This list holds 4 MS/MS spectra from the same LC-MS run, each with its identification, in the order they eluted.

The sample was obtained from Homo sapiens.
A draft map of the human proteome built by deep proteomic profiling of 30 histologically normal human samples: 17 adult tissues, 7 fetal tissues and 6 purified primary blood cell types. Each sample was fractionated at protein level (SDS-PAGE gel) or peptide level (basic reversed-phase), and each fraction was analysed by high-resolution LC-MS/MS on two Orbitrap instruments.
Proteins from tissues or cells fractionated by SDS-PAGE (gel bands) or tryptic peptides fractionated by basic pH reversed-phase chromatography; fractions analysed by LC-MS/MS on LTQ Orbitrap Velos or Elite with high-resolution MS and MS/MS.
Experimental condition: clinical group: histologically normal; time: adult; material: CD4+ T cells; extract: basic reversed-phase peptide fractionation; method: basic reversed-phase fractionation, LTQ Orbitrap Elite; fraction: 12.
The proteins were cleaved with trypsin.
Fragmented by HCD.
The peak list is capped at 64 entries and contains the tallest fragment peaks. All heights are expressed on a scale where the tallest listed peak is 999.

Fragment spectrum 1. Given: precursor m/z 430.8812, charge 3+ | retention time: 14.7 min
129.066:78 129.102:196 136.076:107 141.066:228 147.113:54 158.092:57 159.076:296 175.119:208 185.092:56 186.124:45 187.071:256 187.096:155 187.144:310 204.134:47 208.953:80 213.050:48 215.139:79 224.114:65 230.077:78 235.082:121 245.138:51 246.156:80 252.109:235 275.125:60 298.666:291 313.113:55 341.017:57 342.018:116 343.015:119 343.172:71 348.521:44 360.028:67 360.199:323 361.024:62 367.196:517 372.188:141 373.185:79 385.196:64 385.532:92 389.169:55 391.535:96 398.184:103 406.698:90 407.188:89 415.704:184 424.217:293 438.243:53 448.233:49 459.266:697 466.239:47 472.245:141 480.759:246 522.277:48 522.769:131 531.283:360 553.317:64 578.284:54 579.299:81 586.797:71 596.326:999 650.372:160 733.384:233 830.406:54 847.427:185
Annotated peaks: 158.092 -> y1-17, 175.119 -> y1, 187.144 -> int(TL-28), 215.139 -> int(TL), 224.114 -> int(NH-28), 230.077 -> b2, 246.156 -> y2, 252.109 -> int(NH), 275.125 -> int(HH), 298.666 -> y5^2, 313.113 -> b3-18, 343.172 -> y3-17, 360.199 -> y3, 367.196 -> y6^2, 389.169 -> int(NHH), 415.704 -> y7-17^2, 424.217 -> y7^2, 459.266 -> y4, 466.239 -> int(TLNH), 472.245 -> y8-17^2, 480.759 -> y8^2, 522.277 -> y9-18^2, 522.769 -> y9-17^2, 531.283 -> y9^2, 579.299 -> y5-17, 586.797 -> y10-18^2, 596.326 -> y5, 733.384 -> y6, 830.406 -> y7-17, 847.427 -> y7
Call: [Carbamyl]-GETLNHHVNAR
Est. probability: 99%
Not ruled out: none found
Mass error: -0.6 ppm

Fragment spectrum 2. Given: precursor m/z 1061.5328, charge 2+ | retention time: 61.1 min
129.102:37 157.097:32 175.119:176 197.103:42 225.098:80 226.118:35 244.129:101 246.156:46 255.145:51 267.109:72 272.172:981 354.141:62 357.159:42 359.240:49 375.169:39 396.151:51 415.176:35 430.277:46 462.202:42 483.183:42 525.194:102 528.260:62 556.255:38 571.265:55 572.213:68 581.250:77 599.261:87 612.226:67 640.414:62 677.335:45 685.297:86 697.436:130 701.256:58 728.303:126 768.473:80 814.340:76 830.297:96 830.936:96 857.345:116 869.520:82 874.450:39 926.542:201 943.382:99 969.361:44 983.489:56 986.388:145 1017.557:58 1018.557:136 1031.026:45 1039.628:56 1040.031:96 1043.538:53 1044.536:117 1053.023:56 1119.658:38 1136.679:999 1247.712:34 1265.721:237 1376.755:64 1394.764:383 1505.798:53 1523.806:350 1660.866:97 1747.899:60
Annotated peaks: 129.102 -> a1, 157.097 -> b1, 175.119 -> y1, 197.103 -> int(SH-28), 225.098 -> int(SH), 226.118 -> b2-18, 244.129 -> b2, 246.156 -> y2, 267.109 -> int(HE), 354.141 -> int(SHE), 357.159 -> b3-18, 359.240 -> y3, 375.169 -> b3, 396.151 -> int(HEE), 430.277 -> y4, 462.202 -> b4, 483.183 -> int(SHEE), 525.194 -> int(HEEE), 571.265 -> a5, 581.250 -> b5-18, 599.261 -> b5, 640.414 -> y6, 697.436 -> y7, 728.303 -> b6, 768.473 -> y8, 830.936 -> y16^2, 857.345 -> b7, 869.520 -> y9, 874.450 -> y17^2, 926.542 -> y10, 983.489 -> y19^2, 986.388 -> b8, 1039.628 -> y11, 1053.023 -> p-17^2, 1119.658 -> y12-17, 1136.679 -> y12, 1247.712 -> y13-18, 1265.721 -> y13, 1376.755 -> y14-18, 1394.764 -> y14, 1505.798 -> y15-18, 1523.806 -> y15, 1660.866 -> y16, 1747.899 -> y17
Call: [Carbamyl]-ISMSHEEEPLGTAGPLALAR
Est. probability: 99%
Not ruled out: none found
Mass error: -0.7 ppm

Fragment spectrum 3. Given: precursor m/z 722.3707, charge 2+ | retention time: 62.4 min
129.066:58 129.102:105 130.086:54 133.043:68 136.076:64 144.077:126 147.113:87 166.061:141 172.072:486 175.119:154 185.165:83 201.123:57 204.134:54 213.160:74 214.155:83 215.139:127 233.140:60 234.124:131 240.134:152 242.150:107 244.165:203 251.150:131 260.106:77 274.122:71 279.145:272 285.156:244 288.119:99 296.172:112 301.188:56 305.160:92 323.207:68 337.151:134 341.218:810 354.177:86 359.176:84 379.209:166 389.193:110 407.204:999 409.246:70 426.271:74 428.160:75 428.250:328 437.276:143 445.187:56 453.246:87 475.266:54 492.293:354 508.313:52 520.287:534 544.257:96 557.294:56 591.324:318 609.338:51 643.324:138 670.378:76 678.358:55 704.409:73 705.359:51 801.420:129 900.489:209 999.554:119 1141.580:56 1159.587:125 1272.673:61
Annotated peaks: 129.102 -> y1-18, 130.086 -> y1-17, 133.043 -> immonium C(cam), 144.077 -> a1, 147.113 -> y1, 172.072 -> b1, 244.165 -> y2, 285.156 -> b2, 323.207 -> y3-18, 341.218 -> y3, 359.176 -> int(C[Carbamidomethyl]VV), 428.160 -> b3-17, 428.250 -> y4, 445.187 -> b3, 544.257 -> b4, 557.294 -> y5, 643.324 -> b5, 670.378 -> y6, 801.420 -> y7, 900.489 -> y8, 999.554 -> y9, 1141.580 -> y10-18, 1159.587 -> y10, 1272.673 -> y11
Call: [Carbamyl]-QIC[Carbamidomethyl]VVMLESPPK
Est. probability: 99%
Not ruled out: none found
Mass error: +0.5 ppm

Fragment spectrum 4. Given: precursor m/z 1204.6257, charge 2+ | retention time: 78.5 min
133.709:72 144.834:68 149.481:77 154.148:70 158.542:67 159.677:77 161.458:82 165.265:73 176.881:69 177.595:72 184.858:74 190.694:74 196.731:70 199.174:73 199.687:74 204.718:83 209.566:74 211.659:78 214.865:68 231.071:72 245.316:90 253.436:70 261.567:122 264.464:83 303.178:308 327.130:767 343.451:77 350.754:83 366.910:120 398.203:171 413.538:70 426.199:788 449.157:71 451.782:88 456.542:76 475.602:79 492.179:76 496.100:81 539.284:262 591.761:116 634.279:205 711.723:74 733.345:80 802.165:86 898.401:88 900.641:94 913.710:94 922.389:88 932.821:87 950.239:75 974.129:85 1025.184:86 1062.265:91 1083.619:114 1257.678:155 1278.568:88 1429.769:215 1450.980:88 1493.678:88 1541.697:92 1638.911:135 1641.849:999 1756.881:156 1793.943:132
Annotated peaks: 303.178 -> y2, 327.130 -> b3, 398.203 -> a4, 426.199 -> b4, 539.284 -> b5, 634.279 -> y5, 733.345 -> y6, 1257.678 -> y11, 1429.769 -> y13, 1641.849 -> y15, 1756.881 -> y16
Call: [Carbamyl]-PADVILDPDTANAILLVSEDQR
Est. probability: 90%
Not ruled out: none found
Mass error: +5.7 ppm